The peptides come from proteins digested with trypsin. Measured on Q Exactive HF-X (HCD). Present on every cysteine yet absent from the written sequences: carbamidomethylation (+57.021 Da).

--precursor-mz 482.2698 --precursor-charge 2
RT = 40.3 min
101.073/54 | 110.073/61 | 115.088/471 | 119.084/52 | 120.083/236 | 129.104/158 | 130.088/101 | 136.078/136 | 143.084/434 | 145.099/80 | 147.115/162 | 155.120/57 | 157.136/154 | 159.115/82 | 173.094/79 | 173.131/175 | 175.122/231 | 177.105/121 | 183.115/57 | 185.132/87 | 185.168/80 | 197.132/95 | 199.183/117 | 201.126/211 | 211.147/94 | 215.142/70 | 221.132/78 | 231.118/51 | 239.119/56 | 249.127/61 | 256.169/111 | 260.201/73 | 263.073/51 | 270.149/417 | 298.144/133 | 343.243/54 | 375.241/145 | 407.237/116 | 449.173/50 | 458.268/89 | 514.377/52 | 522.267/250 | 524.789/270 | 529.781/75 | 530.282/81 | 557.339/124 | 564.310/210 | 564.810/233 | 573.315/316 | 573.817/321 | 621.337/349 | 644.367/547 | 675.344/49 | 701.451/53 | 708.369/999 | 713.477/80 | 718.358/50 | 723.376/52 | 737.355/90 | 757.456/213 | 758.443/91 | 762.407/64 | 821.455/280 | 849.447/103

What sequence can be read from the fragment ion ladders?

The 2+ precursor at m/z 482.2698 corresponds to a neutral mass of 962.525 Da.

Start at 19.018 (water plus a proton) and follow the y series from the C-terminus:
y1 147.115: +128.097 = K
y2 260.201: +113.086 = L/I
y3 407.237: +147.036 = M(+15.99)
y4 522.267: +115.030 = D
y5 621.337: +99.070 = V
y6 708.369: +87.032 = S
y7 821.455: +113.086 = L/I
Delta (MH+ - last y): 142.08 = possibly A + A

b series from the N-terminal end, starting value H+ (1.007):
b2 143.084: +142.077 = possibly A + A
b3 256.169: +113.085 = L/I

The steps fix <gap 142.077>LSVDM[Oxidation]LK, where a mass stands for residues that they leave open. L stands for leucine or isoleucine, which have the same mass.

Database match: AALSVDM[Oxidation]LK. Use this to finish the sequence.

Gap 142.077 -> AA (142.074)
Its calculated mass is 962.511 Da, and the precursor gives 962.525.

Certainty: firm
Interpreted peaks: {"147.12": "y1+", "260.20": "y2+", "407.24": "y3+", "522.27": "y4+", "621.34": "y5+", "708.37": "y6+", "821.46": "y7+", "143.08": "b2+", "256.17": "b3+", "129.10": "y1-H2O+", "130.09": "y1-NH3+", "458.27": "y4-CH4SO+", "557.34": "y5-CH4SO+", "644.37": "y6-CH4SO+", "757.46": "y7-CH4SO+", "115.09": "a2+", "449.17": "int SVDM[Oxidation]"}